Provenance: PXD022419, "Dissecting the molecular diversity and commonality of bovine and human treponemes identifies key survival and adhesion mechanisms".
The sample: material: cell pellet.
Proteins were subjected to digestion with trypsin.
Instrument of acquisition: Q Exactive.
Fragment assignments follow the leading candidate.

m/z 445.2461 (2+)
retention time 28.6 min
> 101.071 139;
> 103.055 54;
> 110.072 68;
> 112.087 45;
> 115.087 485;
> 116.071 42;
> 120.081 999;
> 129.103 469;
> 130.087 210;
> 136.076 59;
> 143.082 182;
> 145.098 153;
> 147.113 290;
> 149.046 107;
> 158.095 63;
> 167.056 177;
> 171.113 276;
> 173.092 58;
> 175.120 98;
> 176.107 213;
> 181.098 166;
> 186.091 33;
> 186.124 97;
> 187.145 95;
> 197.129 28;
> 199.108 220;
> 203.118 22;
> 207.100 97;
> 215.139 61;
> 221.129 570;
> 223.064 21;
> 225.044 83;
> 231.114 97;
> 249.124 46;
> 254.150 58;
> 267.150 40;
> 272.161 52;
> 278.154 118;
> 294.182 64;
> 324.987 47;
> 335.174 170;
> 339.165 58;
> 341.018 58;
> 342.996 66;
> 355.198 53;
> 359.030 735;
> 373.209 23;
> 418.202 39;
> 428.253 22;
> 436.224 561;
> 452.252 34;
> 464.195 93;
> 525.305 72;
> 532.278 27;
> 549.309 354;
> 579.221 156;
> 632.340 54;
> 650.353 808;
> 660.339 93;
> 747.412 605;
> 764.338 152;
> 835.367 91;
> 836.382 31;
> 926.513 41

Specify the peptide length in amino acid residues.
Residues: 9.

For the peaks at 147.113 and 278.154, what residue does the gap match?
Measured gap 131.041 versus residue mass 131.040: a match to methionine (M).

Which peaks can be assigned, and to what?
y1 +K = 147.11; y2 +M = 278.15; y3 +G = 335.17; y4 +T = 436.22; y5 +I = 549.31; y6 +T = 650.35; y7 +P = 747.41; b2 +AA = 143.08; y1-18 = 129.10; y1-17 = 130.09; y5-17 = 532.28; y6-18 = 632.34; a2 = 115.09; internal ITG-18 = 254.15; internal ITG = 272.16; internal TITG = 373.21

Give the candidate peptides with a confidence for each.
AAPTITGMK (very strong)

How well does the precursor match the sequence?
Calculation gives m/z 445.2442, hence an error of +4.2 ppm.

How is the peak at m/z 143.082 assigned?
m/z 143.082, ion b2, the first 2 residues (AA), charge 1+.

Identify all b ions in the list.
b2.

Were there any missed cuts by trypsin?
Zero.